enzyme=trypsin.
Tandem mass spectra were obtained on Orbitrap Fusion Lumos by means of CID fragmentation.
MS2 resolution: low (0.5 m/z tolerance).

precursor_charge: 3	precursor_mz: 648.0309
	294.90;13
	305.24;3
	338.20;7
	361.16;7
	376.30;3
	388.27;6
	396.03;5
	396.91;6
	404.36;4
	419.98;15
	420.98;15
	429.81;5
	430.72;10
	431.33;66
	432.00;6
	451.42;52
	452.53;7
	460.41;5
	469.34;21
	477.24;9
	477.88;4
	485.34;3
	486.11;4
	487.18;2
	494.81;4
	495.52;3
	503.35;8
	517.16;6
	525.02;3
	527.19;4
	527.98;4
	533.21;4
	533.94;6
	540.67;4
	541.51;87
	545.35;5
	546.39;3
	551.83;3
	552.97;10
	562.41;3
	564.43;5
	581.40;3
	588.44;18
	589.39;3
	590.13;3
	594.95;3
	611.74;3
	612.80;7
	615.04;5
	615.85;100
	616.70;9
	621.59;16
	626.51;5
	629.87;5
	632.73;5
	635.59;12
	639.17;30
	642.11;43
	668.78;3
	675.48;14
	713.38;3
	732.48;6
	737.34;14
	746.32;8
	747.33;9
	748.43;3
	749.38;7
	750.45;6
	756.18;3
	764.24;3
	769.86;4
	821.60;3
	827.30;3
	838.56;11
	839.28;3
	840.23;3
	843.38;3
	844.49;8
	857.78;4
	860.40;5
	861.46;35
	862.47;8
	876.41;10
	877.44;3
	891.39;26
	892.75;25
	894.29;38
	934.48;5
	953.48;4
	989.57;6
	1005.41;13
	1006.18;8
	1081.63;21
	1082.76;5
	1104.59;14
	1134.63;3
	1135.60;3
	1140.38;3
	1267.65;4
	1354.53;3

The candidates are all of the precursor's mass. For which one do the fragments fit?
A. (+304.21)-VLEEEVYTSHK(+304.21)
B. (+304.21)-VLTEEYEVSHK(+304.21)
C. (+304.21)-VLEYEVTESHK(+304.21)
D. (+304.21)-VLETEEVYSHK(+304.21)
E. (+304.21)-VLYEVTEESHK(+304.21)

D, sequence (+304.21)-VLETEEVYSHK(+304.21). Matched b and y ions per candidate: 13 for A, 16 for B, 12 for C, 20 for D and 12 for E.

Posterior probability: 99%
Ions assigned: 451.42 y1 | 588.44 y2 | 294.90 y2²⁺ | 675.48 y3 | 838.56 y4 | 419.98 y4²⁺ | 469.34 y5²⁺ | 533.94 y6²⁺ | 713.38 y9²⁺ | 404.36 b1 | 876.41 b5 | 503.35 b6²⁺ | 1104.59 b7 | 552.97 b7²⁺ | 1267.65 b8 | 737.34 b10-H2O²⁺ | 376.30 a1 | 642.11 precursor-H2O³⁺ | 452.53 y1 M+1 | 877.44 b5 M+1